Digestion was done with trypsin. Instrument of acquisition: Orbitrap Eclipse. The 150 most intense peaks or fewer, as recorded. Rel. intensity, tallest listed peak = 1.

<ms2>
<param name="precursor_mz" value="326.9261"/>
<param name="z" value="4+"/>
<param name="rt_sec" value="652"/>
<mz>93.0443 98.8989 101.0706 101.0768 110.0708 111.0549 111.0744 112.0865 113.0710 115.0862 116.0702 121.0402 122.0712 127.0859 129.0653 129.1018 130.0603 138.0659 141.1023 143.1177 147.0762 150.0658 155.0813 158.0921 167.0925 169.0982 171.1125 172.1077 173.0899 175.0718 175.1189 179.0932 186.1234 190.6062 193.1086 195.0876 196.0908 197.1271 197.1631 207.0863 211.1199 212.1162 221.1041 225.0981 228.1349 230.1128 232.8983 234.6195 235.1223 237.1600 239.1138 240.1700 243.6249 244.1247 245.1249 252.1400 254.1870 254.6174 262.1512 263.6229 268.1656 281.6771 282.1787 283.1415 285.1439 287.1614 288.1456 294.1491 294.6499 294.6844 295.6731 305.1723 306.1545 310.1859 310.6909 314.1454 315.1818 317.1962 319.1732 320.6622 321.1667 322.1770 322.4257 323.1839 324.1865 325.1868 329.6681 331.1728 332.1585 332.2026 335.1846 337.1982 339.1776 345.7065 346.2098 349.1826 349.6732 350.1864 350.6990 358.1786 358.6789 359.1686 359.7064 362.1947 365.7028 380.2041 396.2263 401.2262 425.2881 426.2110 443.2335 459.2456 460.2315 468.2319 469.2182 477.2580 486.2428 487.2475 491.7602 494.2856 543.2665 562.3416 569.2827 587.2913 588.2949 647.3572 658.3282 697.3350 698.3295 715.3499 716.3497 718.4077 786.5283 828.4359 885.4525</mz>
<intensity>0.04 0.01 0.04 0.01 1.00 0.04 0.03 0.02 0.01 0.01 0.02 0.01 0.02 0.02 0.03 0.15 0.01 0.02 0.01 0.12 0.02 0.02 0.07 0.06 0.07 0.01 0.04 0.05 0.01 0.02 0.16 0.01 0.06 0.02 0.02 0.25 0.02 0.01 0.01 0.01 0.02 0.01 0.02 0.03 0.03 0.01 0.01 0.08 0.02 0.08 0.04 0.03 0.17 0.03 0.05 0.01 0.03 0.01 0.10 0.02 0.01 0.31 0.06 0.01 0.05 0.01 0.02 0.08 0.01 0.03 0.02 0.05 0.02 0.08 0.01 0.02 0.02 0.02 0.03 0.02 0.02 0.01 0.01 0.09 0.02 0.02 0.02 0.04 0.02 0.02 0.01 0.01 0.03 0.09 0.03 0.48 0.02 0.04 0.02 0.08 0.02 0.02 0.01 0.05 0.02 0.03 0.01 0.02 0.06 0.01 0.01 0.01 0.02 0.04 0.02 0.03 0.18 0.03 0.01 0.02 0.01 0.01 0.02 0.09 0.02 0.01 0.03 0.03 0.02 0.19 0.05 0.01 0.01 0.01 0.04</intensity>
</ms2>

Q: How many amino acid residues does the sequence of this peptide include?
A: Residue count: 13.

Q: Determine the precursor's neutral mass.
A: M = (m/z − 1.00728) × 4 = 1303.675 Da.

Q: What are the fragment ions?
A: 175.1189: y1 | 262.1512: y2 | 349.1826: y3 | 486.2428: y4 | 243.6249: y4(2+) | 587.2913: y5 | 294.1491: y5(2+) | 658.3282: y6 | 329.6681: y6(2+) | 715.3499: y7 | 358.1786: y7(2+) | 828.4359: y8 | 885.4525: y9 | 443.2335: y9(2+) | 491.7602: y10(2+) | 195.0876: b2 | 323.1839: b3 | 477.2580: b5 | 295.6731: b6(2+) | 647.3572: b7 | 718.4077: b8 | 359.7064: b8(2+) | 158.0921: y1-NH3 | 245.1249: y2-NH3 | 331.1728: y3-H2O | 332.1585: y3-NH3 | 468.2319: y4-H2O | 469.2182: y4-NH3 | 234.6195: y4-H2O(2+) | 569.2827: y5-H2O | 285.1439: y5-H2O(2+) | 320.6622: y6-H2O(2+) | 697.3350: y7-H2O | 698.3295: y7-NH3 | 305.1723: b3-H2O | 306.1545: b3-NH3 | 459.2456: b5-H2O | 460.2315: b5-NH3 | 287.1614: b6-NH3(2+) | 315.1818: b7-H2O(2+) | 350.6990: b8-H2O(2+) | 401.2262: b9-H2O(2+) | 167.0925: a2 | 322.4257: precursor-H2O(4+) | 101.0706: int(GA-CO) | 127.0859: int(PG-CO) | 129.0653: int(GA) | 143.1177: int(GI-CO) | 147.0762: int(SS-CO) | 155.0813: int(PG) | 171.1125: int(GI) | 175.0718: int(SS) | 186.1234: int(GK) | 207.0863: int(HS-H2O) | 211.1199: int(TH-CO) | 221.1041: int(TH-H2O) | 225.0981: int(HS) | 228.1349: int(GIG) | 230.1128: int(GAT) | 239.1138: int(TH) | 268.1656: int(PGI) | 325.1868: int(PGIG) | 396.2263: int(PGIGA) | 110.0708: imm. H | 112.0865: imm. R-NH3 | 111.0744: imm. H M+1 | 196.0908: b2 M+1 | 235.1223: y4-H2O(2+) M+1 | 244.1247: y4(2+) M+1 | 294.6499: y5(2+) M+1 | 324.1865: b3 M+1 | 350.1864: y3 M+1 | 358.6789: y7(2+) M+1 | 487.2475: y4 M+1 | 588.2949: y5 M+1 | 716.3497: y7 M+1

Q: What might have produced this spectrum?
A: HGKPGIGATHSSR (0.99)

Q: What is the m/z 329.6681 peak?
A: It is y6(2+) at m/z 329.6681: the last 6 residues (ATHSSR), charge 2+.

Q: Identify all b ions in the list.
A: b2, b3, b5, b6, b7 and b8.